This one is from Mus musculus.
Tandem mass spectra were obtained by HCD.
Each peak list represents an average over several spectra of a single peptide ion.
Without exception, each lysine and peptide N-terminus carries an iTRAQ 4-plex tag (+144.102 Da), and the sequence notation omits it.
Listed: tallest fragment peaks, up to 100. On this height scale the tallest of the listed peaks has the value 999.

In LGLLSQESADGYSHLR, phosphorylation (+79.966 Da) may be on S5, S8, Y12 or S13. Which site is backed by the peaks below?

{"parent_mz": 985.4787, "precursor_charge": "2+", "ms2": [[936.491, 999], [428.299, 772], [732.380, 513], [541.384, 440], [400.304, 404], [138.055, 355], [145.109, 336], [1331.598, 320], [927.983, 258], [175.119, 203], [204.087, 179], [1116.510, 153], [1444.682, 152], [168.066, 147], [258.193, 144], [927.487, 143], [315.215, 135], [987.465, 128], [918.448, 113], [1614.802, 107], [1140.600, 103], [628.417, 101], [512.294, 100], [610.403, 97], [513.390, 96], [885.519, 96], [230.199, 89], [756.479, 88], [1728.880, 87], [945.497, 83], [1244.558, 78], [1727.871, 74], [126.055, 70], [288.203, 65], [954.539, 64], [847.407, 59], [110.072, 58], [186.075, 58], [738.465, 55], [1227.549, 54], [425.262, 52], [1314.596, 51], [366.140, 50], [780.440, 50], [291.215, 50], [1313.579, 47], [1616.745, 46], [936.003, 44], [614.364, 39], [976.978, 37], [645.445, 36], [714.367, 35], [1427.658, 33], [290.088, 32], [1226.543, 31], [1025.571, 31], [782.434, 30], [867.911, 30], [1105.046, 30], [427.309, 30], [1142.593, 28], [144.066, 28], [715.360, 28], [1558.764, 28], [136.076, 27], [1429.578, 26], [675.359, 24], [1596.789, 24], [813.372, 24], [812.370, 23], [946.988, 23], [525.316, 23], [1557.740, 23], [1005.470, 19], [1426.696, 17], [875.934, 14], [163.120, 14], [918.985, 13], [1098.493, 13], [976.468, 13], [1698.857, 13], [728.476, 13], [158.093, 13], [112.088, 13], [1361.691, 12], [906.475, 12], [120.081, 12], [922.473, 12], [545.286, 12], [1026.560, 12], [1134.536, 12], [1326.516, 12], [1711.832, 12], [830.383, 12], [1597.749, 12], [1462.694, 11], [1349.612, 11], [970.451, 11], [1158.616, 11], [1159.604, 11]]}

A modification at S8 accounts for b5 at 628.417, b6 at 756.479 and b7 at 885.519, whereas one at S5 does not. The evidence from y6 at 732.380, y7 at 847.407 and y8 at 918.448 fits S8 and not Y12. Looking at y4 at 512.294, y6 at 732.380 and y8 at 918.448, the match is with S8, not with S13. LGLLSQES(ph)ADGYSHLR, with S8 as the site.

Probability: 99%
Fragment matches: 936.49 (prec-H3PO4++), 428.30 (b3), 732.38 (y6), 541.38 (b4), 400.30 (a3), 145.11 (whole tag), 1331.60 (y12-H3PO4), 175.12 (y1), 1116.51 (y10-H3PO4), 1444.68 (y13-H3PO4), 258.19 (b1), 315.22 (b2), 987.47 (y9-H3PO4), 918.45 (y8), 1614.80 (y15-H3PO4), 1140.60 (b10-H3PO4), 628.42 (b5), 512.29 (y4), 610.40 (b5-H2O), 513.39 (a4), 885.52 (b7), 230.20 (a1), 756.48 (b6), 1244.56 (y11-H3PO4), 288.20 (y2), 954.54 (b8-H3PO4), 847.41 (y7), 110.07 (imm(H)), 738.47 (b6-H2O), 425.26 (y3), 714.37 (y6-H2O), 1025.57 (b9-H3PO4), 715.36 (y6-NH3), 136.08 (imm(Y)), 1429.58 (y12), 675.36 (y5), 976.47 (prec-H2O++), 728.48 (a6), 158.09 (y1-NH3), 112.09 (imm(R-NH3)), 1026.56 (b9-H3PO4 13C), 830.38 (y7-NH3)